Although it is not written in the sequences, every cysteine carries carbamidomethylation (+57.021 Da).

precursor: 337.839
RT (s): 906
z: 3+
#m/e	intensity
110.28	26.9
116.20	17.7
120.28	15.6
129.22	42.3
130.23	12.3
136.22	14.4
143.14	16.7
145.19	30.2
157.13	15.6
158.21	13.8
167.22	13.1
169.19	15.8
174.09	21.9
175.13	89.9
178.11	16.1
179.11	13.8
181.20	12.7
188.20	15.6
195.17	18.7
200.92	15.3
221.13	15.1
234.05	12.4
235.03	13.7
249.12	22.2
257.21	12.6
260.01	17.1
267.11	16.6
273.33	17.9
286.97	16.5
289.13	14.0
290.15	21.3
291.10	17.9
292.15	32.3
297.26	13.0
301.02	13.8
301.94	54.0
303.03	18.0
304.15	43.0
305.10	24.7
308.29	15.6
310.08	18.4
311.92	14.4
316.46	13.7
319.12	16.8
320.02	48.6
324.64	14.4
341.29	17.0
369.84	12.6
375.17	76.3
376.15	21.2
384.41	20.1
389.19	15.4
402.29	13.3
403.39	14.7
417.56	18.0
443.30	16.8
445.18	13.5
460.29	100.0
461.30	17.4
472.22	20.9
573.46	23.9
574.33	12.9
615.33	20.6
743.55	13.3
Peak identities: y1 (175.13), y2 (304.15), y3 (403.39), y4 (460.29), y7 2+ (384.41), y1-H2O (157.13), y4 M+1 (461.30)
Hits:
1. M[+15.9949]PGHLGVER [0.98]
Mods: oxidation on M1 | Cleavages seen: 5 of 8 | Source protein: Large ribosomal subunit protein uL3 (rplC, A9W4Q1) | Location: 162-170 | Protein's organism: Methylorubrum extorquens | Measured neutral mass: 1010.495 Da

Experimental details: Sample from Methylorubrum extorquens PA1. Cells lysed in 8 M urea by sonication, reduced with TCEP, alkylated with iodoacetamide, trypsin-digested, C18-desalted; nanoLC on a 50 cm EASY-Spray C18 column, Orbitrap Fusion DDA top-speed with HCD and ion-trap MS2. Sample details: strain: PA1; material: bacterial cells. The peptides come from proteins digested with trypsin. Acquisition: HCD on Orbitrap Fusion. Fragment masses are of low resolution, good to about 0.5 m/z.